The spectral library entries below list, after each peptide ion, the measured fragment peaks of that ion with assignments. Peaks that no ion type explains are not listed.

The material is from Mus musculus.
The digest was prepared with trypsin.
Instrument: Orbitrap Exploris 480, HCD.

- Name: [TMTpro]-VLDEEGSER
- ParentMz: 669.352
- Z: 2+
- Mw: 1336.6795
* mz=158.093 ab=9 annotation=y1-NH3
* mz=175.120 ab=58 annotation=y1
* mz=189.088 ab=3 annotation=internal SE-CO
* mz=217.083 ab=5 annotation=internal SE
* mz=287.137 ab=5 annotation=y2-NH3
* mz=304.163 ab=6 annotation=y2
* mz=305.216 ab=8 annotation=intact tag
* mz=374.169 ab=3 annotation=y3-NH3
* mz=376.290 ab=12 annotation=a1
* mz=391.196 ab=4 annotation=y3
* mz=404.285 ab=30 annotation=b1
* mz=431.191 ab=8 annotation=y4-NH3
* mz=448.218 ab=41 annotation=y4
* mz=517.371 ab=11 annotation=b2
* mz=559.251 ab=3 annotation=y5-H2O
* mz=560.234 ab=3 annotation=y5-NH3
* mz=577.261 ab=30 annotation=y5
* mz=632.398 ab=35 annotation=b3
* mz=688.293 ab=9 annotation=y6-H2O
* mz=706.305 ab=100 annotation=y6
* mz=733.448 ab=4 annotation=a4
* mz=761.442 ab=20 annotation=b4
* mz=804.306 ab=4 annotation=y7-NH3
* mz=821.332 ab=10 annotation=y7
* mz=862.490 ab=4 annotation=a5
* mz=890.486 ab=12 annotation=b5
* mz=934.417 ab=23 annotation=y8
* mz=947.506 ab=8 annotation=b6
* mz=1016.530 ab=4 annotation=b7-H2O
* mz=1034.542 ab=5 annotation=b7
Match confidence: very high, 99%

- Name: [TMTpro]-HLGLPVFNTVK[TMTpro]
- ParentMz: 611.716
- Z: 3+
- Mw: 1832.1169
* mz=120.081 ab=19 annotation=imm. F
* mz=169.134 ab=43 annotation=internal PV-CO
* mz=197.129 ab=27 annotation=internal PV
* mz=221.642 ab=7 annotation=b1^2+
* mz=262.120 ab=6 annotation=internal FN
* mz=278.184 ab=11 annotation=b2^2+
* mz=305.216 ab=10 annotation=intact tag
* mz=306.695 ab=73 annotation=b3^2+
* mz=344.198 ab=7 annotation=internal PVF
* mz=363.237 ab=90 annotation=b4^2+
* mz=411.764 ab=25 annotation=b5^2+
* mz=414.280 ab=14 annotation=a1
* mz=442.276 ab=50 annotation=b1
* mz=451.322 ab=95 annotation=y1
* mz=458.242 ab=6 annotation=internal PVFN
* mz=461.298 ab=20 annotation=b6^2+
* mz=527.365 ab=6 annotation=a2
* mz=534.833 ab=7 annotation=b7^2+
* mz=550.392 ab=47 annotation=y2
* mz=554.841 ab=4 annotation=y7^2+
* mz=555.360 ab=17 annotation=b2
* mz=633.373 ab=4 annotation=b9-H2O^2+
* mz=633.430 ab=4 annotation=y3-H2O
* mz=651.439 ab=33 annotation=y3
* mz=697.472 ab=43 annotation=a4
* mz=725.466 ab=100 annotation=b4
* mz=747.472 ab=8 annotation=y4-H2O
* mz=748.456 ab=6 annotation=y4-NH3
* mz=765.483 ab=23 annotation=y4
* mz=893.596 ab=5 annotation=a6
* mz=894.540 ab=3 annotation=y5-H2O
* mz=895.527 ab=8 annotation=y5-NH3
* mz=912.553 ab=19 annotation=y5
* mz=921.589 ab=5 annotation=b6
Match confidence: very high, 99%